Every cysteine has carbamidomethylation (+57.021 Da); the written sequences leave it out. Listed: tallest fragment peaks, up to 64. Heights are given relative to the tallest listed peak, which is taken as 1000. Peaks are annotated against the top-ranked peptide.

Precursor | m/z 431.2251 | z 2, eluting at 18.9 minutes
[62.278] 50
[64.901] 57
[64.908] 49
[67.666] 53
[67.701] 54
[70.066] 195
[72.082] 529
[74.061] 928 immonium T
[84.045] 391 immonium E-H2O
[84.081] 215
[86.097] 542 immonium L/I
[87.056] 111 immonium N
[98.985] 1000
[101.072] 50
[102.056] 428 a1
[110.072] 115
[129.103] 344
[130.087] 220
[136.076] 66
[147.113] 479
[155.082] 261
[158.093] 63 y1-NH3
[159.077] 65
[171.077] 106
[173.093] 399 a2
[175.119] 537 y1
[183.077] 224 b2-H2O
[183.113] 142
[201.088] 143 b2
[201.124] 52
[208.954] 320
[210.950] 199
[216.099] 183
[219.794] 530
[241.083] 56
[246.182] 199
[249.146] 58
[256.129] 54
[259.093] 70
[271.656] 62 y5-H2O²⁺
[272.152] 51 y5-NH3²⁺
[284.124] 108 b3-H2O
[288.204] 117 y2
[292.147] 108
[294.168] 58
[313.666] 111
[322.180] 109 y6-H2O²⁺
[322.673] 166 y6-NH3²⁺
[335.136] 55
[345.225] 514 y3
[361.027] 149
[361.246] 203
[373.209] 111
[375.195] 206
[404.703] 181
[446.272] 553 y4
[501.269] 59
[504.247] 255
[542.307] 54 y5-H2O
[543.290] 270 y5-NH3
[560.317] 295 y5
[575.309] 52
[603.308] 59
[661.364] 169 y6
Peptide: EATNTGIR
Reliability: 99%
Mods: none
Chemical formula: C34H60N12O14
Error: +0.5 ppm
Cleavages seen: 6 of 7
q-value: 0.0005
Observed mass: 860.436 Da
Residues the ladder does not order: E1-A2

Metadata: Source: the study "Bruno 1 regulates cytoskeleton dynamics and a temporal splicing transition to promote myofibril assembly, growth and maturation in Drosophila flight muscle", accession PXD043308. The sample comes from Drosophila melanogaster. The study examines how the CELF family RNA-binding protein Bruno 1 (Bru1) controls myofibril assembly, growth and maturation and a developmental splicing transition in Drosophila indirect flight muscle. Whole-proteome label-free mass spectrometry compared control (w1118) and bru1 mutant (bru1M2) flight muscle at 72 h after puparium formation and in 1-day adults, with 4 biological replicates per genotype, alongside mRNA-Seq. Experimental condition: material: flight muscle. Protease for the digest: trypsin. Spectra from Q Exactive HF, fragmentation method HCD.